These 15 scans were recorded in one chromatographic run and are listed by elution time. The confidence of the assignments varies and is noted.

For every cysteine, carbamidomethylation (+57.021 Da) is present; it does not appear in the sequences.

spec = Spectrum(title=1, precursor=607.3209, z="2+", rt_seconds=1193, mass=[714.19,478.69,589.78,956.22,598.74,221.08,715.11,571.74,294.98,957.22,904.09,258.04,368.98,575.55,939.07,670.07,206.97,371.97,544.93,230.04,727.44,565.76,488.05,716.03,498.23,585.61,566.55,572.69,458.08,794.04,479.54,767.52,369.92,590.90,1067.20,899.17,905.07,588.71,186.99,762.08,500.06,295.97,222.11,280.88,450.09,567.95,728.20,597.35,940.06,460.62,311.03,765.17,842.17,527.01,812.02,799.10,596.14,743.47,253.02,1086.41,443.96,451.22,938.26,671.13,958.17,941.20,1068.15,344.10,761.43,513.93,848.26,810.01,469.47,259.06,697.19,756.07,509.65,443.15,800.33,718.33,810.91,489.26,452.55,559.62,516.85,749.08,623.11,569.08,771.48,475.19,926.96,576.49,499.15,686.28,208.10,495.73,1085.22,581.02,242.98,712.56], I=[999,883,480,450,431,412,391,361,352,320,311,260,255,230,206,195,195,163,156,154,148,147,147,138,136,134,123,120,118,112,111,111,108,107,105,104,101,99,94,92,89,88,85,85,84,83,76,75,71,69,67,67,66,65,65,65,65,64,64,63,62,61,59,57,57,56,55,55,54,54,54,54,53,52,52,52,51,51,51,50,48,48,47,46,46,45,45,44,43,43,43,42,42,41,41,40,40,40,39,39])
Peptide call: AWGGKPENVQK - 0.90
Fragment matches: 714.19: y(6), 478.69: y(9) 2+, 956.22: y(9), 715.11: y(6) isotope, 571.74: y(10) 2+, 957.22: y(9) isotope, 258.04: b(2) or y(2)-NH3, 371.97: b(4), 230.04: a(2), 488.05: y(4), 1067.20: b(10), 899.17: y(8), 500.06: b(5), 450.09: y(8) 2+, 842.17: y(7), 938.26: y(9)-H2O, 1068.15: b(10) isotope, 344.10: a(4), 697.19: y(6)-NH3

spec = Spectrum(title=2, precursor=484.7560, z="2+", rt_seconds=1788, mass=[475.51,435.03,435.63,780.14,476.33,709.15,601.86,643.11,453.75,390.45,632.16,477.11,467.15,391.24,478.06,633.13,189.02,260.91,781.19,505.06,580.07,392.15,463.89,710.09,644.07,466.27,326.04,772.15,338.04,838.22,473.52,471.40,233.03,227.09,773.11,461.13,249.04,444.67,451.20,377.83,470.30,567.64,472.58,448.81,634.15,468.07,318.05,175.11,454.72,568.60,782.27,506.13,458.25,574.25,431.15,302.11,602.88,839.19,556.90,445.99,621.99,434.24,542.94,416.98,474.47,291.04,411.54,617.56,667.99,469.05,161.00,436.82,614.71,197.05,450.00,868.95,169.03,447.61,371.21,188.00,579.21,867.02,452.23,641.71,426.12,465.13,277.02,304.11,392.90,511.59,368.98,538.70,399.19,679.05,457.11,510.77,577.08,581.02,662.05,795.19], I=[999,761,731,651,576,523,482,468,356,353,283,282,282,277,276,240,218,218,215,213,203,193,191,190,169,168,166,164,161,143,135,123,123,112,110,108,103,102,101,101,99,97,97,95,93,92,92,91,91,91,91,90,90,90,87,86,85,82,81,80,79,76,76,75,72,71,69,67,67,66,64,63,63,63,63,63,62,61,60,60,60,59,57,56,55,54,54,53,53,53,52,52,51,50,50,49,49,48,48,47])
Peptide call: TSFQLTGSK - 0.60
Fragment matches: 475.51: prec-H2O 2+, 780.14: y(7), 390.45: y(7) 2+, 189.02: b(2), 781.19: y(7) isotope, 505.06: y(5), 463.89: b(4), 318.05: b(3)-H2O, 506.13: y(5) isotope, 445.99: b(4)-H2O, 291.04: y(3), 161.00: a(2), 577.08: b(5)

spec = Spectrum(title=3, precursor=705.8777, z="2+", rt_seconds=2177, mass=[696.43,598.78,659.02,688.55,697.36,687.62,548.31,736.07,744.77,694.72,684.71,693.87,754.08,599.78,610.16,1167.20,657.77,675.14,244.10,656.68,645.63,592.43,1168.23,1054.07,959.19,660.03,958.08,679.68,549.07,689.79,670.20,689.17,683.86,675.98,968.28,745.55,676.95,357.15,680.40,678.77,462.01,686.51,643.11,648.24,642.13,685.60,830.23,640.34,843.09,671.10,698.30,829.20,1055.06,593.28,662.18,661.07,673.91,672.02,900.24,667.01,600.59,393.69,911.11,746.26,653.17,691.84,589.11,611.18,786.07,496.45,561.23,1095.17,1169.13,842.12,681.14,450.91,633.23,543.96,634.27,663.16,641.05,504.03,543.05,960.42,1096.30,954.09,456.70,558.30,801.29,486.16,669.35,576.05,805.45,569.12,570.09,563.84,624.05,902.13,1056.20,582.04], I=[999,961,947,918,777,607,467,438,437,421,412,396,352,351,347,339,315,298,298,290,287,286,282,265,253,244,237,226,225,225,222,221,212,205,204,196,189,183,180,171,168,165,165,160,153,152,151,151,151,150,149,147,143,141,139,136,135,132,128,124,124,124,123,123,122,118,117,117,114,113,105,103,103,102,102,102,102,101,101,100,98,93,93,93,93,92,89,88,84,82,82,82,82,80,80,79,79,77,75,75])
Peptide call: TLTHEETLEIPK - 0.70
Fragment matches: 696.43: prec-H2O 2+, 598.78: y(10) 2+, 548.31: y(9) 2+, 1167.20: b(10), 244.10: y(2), 1168.23: b(10) isotope, 357.15: y(3), 829.20: y(7), 486.16: y(4), 582.04: b(5)

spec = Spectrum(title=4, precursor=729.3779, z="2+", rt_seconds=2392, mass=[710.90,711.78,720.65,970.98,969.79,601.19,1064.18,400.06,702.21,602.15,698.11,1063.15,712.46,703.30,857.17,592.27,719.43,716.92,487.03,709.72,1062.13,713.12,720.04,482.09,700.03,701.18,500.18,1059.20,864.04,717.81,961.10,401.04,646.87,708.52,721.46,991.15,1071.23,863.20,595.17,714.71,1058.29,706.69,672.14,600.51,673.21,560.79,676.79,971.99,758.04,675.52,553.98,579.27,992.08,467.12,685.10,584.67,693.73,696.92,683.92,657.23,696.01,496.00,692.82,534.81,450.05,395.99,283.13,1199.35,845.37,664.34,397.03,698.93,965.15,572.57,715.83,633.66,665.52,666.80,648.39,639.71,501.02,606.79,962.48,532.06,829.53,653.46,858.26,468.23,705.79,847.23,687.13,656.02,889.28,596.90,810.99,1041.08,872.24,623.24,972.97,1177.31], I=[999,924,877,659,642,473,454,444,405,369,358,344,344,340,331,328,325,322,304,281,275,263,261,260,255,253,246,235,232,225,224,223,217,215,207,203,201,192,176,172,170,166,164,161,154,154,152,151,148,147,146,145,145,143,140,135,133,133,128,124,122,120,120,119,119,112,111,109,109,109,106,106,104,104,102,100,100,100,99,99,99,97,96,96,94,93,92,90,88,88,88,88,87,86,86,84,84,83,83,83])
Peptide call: unassigned

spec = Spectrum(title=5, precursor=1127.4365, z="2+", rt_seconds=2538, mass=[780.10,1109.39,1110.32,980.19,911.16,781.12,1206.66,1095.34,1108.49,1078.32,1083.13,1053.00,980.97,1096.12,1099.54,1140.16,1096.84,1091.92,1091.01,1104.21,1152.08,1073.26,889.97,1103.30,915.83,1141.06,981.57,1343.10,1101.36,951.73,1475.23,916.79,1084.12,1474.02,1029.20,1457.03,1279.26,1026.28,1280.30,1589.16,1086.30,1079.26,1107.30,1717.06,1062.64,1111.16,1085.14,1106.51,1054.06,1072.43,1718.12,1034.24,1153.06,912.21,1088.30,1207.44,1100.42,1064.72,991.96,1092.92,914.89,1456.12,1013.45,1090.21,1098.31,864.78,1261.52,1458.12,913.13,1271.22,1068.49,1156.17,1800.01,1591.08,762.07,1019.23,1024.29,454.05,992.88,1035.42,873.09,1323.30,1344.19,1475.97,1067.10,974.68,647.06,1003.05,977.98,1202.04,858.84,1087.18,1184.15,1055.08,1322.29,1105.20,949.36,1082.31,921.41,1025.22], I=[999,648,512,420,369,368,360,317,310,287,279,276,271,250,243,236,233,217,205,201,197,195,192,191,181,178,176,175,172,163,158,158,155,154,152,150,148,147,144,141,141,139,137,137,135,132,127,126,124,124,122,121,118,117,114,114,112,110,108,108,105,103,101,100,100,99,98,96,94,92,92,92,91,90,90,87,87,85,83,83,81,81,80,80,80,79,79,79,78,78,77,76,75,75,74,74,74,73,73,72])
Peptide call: MYGGGAGAGMNM(ox)GGDMPGGDYSGK - 0.45; or MYGGGAGAGM(ox)NMGGDMPGGDYSGK - 0.40; or MYGGGAGAGMNMGGDM(ox)PGGDYSGK - 0.05
Too few site-determining ions to place the modification firmly.
Fragment matches (first sequence): 780.10: y(8), 980.19: y(22) 2+, 911.16: y(9), 781.12: y(8) isotope, 1083.13: y(11), 1140.16: y(12), 1141.06: y(12) isotope, 1343.10: b(15), 951.73: y(21) 2+, 1084.12: y(11) isotope, 1026.28: y(10), 912.21: y(9) isotope, 762.07: y(8)-H2O, 454.05: y(4), 1344.19: b(15) isotope, 647.06: b(8)-H2O, 949.36: b(11)-H2O

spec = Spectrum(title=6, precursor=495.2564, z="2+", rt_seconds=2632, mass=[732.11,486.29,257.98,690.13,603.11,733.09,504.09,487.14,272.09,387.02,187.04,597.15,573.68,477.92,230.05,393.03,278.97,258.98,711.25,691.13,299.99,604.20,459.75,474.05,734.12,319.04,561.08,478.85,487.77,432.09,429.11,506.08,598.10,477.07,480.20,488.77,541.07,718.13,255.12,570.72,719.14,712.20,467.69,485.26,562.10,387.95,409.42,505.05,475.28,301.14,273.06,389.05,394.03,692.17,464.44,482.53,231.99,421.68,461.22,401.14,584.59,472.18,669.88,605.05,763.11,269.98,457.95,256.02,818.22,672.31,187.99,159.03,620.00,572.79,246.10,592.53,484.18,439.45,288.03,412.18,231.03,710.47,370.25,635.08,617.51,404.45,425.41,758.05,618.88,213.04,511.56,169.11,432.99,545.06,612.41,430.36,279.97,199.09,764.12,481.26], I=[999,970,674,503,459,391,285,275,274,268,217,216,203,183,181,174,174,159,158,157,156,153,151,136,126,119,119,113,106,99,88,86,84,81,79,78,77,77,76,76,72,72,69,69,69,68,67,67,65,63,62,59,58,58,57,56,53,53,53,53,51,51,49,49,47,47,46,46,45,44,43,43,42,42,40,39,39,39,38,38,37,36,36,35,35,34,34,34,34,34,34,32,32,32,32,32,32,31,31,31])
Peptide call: AWEVDTLR - 0.75
Fragment matches: 732.11: y(6), 486.29: prec-H2O 2+, 257.98: b(2), 603.11: y(5), 733.09: y(6) isotope, 504.09: y(4), 387.02: b(3), 230.05: a(2), 604.20: y(5) isotope, 459.75: y(7) 2+, 387.95: b(3) isotope, 505.05: y(4) isotope, 159.03: imm W, 288.03: y(2)

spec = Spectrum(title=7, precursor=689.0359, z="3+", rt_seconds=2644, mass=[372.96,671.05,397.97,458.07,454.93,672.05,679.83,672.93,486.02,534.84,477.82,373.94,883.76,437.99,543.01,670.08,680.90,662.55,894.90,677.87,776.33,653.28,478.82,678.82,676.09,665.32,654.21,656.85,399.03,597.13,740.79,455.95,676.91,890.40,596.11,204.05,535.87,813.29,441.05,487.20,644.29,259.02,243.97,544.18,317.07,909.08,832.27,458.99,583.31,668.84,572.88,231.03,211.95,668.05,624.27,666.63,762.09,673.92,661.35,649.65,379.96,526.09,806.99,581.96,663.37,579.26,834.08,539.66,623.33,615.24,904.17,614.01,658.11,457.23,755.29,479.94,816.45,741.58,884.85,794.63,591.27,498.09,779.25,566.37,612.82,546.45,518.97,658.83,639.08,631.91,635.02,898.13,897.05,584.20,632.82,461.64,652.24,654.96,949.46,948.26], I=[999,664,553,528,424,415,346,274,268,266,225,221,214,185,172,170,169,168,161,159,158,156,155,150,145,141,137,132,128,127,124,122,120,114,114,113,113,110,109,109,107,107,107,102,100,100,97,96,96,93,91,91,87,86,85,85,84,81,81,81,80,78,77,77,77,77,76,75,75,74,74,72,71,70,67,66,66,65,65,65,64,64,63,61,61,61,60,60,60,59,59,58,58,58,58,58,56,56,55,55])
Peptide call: unidentified

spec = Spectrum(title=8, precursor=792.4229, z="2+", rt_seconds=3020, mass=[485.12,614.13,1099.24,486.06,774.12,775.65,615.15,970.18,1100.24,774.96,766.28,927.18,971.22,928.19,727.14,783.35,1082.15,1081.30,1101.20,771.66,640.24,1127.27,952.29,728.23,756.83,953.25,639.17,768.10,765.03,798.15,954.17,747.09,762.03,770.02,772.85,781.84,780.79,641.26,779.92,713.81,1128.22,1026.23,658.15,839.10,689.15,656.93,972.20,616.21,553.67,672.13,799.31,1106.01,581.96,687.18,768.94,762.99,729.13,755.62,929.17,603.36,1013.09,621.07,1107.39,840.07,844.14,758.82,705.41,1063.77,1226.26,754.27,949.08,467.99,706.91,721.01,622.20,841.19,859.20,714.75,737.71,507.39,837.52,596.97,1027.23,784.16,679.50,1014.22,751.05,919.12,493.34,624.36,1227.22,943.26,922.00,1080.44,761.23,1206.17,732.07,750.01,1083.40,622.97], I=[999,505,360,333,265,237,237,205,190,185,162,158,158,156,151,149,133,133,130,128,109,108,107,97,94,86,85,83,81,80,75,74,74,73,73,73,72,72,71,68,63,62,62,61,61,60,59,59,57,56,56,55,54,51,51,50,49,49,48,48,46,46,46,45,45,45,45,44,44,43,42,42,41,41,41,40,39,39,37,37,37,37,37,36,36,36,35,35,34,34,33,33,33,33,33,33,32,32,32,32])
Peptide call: unassigned

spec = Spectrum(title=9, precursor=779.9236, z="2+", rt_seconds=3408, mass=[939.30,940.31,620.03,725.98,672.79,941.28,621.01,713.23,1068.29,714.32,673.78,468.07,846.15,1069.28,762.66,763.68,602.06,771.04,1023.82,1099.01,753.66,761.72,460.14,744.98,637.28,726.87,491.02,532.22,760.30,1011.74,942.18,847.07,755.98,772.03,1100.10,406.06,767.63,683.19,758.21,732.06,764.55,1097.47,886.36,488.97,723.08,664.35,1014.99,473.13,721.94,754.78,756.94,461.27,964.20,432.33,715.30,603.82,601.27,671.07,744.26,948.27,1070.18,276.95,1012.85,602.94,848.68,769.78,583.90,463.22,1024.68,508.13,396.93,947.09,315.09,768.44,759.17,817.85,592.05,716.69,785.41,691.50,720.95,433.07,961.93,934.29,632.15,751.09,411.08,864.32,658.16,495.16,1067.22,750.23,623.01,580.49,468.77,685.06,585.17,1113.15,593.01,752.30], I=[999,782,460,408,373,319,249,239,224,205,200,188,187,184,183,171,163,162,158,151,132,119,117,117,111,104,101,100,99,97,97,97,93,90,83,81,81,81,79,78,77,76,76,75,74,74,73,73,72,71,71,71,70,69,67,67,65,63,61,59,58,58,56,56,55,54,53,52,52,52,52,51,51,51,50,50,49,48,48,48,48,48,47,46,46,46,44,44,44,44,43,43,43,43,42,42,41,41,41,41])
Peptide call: unknown

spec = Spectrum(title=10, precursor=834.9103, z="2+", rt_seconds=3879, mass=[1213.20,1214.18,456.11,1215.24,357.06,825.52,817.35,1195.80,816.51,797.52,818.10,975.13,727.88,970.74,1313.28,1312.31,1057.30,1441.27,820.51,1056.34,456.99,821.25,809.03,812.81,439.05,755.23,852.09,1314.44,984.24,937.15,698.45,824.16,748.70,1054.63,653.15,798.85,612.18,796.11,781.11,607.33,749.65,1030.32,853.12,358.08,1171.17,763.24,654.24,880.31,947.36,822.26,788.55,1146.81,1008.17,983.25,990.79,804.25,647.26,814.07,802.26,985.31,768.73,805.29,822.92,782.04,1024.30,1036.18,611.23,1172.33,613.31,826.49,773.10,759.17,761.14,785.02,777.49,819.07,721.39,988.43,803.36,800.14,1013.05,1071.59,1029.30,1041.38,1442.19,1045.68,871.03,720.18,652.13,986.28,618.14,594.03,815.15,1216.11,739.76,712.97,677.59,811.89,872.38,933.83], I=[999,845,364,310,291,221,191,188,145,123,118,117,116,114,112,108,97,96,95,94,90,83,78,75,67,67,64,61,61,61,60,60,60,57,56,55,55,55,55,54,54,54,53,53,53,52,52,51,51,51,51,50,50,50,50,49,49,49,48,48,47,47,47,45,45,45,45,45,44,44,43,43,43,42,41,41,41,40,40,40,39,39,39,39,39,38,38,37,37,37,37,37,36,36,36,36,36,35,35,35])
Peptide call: none found

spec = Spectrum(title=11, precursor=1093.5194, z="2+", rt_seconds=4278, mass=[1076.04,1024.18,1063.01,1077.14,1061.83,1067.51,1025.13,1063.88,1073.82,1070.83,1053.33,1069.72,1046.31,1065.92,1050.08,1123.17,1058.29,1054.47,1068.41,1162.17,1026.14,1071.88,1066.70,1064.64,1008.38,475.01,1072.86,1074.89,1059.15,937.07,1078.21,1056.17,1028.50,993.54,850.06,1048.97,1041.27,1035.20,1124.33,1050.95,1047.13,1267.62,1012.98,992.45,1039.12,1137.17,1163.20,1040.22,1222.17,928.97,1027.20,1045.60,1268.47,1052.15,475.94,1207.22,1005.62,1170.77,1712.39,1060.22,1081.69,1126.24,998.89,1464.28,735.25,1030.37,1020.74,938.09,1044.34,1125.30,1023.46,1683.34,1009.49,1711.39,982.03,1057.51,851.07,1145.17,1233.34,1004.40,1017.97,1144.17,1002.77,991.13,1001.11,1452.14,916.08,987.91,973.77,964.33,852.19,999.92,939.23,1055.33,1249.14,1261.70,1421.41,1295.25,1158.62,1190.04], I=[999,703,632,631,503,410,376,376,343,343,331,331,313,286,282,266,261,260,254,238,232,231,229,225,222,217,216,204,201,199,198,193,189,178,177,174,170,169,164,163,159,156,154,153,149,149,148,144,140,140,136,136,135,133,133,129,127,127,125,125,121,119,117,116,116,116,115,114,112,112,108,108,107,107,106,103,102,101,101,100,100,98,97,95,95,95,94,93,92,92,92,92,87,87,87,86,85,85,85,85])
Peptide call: unidentified

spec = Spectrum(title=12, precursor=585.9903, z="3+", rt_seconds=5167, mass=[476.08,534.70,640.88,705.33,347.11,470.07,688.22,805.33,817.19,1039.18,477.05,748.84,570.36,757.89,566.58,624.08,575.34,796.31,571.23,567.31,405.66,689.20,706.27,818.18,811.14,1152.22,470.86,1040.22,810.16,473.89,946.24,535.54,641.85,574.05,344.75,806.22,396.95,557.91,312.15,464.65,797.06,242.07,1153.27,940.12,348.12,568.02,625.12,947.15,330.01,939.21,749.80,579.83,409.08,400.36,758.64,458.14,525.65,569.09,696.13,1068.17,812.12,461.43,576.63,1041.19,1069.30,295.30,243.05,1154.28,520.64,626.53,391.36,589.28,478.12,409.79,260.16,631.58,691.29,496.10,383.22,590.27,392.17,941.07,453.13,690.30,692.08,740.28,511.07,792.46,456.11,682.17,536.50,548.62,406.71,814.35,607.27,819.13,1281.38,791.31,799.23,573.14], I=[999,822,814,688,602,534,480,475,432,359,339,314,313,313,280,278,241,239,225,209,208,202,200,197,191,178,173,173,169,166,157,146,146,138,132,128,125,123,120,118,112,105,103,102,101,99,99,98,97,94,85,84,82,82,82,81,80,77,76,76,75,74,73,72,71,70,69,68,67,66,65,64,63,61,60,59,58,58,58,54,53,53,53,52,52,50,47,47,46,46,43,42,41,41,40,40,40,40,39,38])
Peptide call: no reliable match

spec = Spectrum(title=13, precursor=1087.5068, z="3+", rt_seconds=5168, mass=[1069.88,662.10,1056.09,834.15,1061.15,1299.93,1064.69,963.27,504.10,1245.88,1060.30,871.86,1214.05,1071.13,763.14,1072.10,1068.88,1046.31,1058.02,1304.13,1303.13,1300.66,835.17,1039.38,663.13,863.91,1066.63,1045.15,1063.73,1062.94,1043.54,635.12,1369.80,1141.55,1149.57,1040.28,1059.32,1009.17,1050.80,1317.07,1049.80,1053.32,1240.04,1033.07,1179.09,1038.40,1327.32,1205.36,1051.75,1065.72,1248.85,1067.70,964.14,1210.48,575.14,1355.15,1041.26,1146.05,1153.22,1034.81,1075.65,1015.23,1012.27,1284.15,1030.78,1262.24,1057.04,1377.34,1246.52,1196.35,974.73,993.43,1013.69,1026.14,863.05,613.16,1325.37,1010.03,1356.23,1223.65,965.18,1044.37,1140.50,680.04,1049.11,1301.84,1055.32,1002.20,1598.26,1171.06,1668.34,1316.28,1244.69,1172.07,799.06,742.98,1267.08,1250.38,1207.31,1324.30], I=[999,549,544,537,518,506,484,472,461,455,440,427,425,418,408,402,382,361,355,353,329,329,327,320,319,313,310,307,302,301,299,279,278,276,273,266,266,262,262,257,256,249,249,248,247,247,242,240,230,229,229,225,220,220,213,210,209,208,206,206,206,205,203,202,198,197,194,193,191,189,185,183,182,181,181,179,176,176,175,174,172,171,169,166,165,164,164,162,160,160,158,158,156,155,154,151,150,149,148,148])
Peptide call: unassigned

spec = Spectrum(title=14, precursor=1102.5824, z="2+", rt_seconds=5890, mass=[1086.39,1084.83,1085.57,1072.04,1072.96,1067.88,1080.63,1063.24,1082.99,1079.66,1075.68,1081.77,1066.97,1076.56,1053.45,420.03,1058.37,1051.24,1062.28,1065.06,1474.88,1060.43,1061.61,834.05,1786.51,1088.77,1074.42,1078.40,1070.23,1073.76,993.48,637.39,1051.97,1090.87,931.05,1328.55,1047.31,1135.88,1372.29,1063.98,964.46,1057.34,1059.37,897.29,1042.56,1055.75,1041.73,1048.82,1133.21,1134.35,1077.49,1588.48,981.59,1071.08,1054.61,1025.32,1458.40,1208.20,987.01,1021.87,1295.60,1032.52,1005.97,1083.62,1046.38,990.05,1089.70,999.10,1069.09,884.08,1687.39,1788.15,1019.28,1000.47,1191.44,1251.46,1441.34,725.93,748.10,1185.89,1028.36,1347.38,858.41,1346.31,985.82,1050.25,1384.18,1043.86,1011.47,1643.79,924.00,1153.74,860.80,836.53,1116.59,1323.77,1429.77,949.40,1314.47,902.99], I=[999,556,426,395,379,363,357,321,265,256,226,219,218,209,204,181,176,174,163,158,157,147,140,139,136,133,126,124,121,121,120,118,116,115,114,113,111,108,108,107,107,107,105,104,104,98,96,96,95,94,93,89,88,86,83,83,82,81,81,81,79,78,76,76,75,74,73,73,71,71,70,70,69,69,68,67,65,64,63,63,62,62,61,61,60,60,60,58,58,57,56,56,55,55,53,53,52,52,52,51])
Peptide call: unassigned

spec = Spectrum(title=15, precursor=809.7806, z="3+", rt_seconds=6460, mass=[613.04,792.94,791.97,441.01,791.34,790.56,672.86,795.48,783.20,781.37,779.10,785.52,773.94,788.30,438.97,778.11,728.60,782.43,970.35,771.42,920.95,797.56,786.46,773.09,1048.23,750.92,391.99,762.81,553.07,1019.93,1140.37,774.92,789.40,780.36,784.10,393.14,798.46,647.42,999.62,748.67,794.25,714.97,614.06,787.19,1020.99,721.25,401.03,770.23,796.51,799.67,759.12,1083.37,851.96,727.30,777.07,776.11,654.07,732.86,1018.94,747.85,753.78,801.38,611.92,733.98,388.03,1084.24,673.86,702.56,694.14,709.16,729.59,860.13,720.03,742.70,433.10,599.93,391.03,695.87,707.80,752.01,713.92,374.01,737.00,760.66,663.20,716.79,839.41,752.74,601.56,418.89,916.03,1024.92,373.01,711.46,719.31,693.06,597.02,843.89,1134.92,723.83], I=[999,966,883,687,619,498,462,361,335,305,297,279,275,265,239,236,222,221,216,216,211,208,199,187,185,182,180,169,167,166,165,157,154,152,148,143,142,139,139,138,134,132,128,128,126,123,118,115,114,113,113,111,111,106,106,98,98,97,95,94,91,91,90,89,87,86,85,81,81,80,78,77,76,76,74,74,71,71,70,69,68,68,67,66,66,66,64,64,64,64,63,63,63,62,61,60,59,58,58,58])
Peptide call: no peptide assigned

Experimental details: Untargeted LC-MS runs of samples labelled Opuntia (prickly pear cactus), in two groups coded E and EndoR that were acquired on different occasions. The proteins were cleaved with trypsin. Fragmentation method: CID. Low-resolution MS/MS; allow 0.5 m/z on fragment masses.